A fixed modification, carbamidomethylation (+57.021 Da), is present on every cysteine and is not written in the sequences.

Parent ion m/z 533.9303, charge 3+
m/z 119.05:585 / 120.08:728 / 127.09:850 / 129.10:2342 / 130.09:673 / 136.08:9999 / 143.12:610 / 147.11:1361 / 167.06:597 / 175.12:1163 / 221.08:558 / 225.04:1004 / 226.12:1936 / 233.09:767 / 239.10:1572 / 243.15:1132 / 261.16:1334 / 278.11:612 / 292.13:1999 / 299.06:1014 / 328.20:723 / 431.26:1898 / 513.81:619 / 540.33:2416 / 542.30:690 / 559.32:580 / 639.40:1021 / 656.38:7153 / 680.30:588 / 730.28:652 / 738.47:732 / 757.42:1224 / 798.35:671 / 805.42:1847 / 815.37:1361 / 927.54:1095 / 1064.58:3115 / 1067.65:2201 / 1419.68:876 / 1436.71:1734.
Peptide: YNEEHGITPQGLNK (prob. 99%)
Modifications: none
Chemical formula: C69H106N20O24
Monoisotopic mass: 1598.7689 Da
Mass error: +0.1 ppm
Share of listed intensity explained: 62%
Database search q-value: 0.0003
Taxon: Enterobacter cloacae
Measured neutral mass: 1598.769 Da
Residues the ladder does not order: G11-L12
Labelled peaks: [(129.10, "y1-H2O"), (130.09, "y1-NH3"), (136.08, "immonium Y"), (147.11, "y1"), (226.12, "int. PQ"), (243.15, "y2-H2O"), (261.16, "y2"), (278.11, "b2"), (431.26, "y4"), (542.30, "y5-NH3"), (559.32, "y5"), (656.38, "y6"), (730.28, "b6"), (757.42, "y7"), (927.54, "y9"), (1064.58, "y10"), (1419.68, "y13-NH3"), (1436.71, "y13")]

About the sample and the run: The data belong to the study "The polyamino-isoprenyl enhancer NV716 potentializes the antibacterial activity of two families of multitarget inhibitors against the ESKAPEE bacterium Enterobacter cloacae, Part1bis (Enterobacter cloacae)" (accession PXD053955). This sample is of Enterobacter cloacae origin. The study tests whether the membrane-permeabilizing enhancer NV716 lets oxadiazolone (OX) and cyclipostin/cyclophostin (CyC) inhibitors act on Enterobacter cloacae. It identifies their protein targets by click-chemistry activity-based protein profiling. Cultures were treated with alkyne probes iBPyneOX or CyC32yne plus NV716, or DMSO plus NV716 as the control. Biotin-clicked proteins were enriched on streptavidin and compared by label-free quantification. Experimental condition: strain: ATCC 23355; material: cell lysate; extract: streptavidin enrichment of click-labelled proteins. Protein cleavage by trypsin. Instrument for these spectra: Q Exactive Plus. Peaks come from MaxQuant's processed lists, in which most multiply charged fragments are given as 1+.